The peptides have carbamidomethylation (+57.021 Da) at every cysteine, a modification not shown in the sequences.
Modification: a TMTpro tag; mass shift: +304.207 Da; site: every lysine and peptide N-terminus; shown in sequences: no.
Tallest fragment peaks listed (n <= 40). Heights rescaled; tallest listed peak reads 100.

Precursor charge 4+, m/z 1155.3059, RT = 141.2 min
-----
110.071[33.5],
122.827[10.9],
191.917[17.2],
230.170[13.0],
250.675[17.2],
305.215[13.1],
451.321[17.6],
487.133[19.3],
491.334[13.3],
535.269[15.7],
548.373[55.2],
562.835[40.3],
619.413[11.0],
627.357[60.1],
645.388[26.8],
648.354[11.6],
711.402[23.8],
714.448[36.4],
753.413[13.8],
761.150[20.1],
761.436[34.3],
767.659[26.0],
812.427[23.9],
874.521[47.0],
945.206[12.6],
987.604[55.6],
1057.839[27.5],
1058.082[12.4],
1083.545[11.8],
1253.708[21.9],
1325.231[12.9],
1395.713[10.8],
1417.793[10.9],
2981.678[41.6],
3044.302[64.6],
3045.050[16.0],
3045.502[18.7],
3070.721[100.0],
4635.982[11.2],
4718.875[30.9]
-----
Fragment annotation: y1+ +K at 451.321, y2+ +P at 548.373, y4+ +PS(ph) at 812.427, y7+ +GDV at 1083.545, b2+ +DD at 535.269, b3+ +I at 648.354, b4+ +L at 761.436, b5+ +I at 874.521, b6+ +I at 987.604, b7++ +H at 562.835, b8+ +E at 1253.708, b8++ at 627.357, b10++ +PA at 711.402, y4-H3PO4+ at 714.448, immonium H at 110.071, intact tag at 305.215
Peptide: DDILIIHEPAPLPGPVKDHT(ph)T(ph)PS(ph)ENGDVPS(ph)PK - 0.75 or something unlisted - 0.25

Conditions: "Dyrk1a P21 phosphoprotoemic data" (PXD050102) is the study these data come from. Sample source (organism): Mus musculus. The sample: material: whole brain; time: postnatal day 21; extract: phosphopeptide immunoaffinity enrichment. Proteins were subjected to digestion with trypsin. Run on Orbitrap Fusion, fragmented with HCD.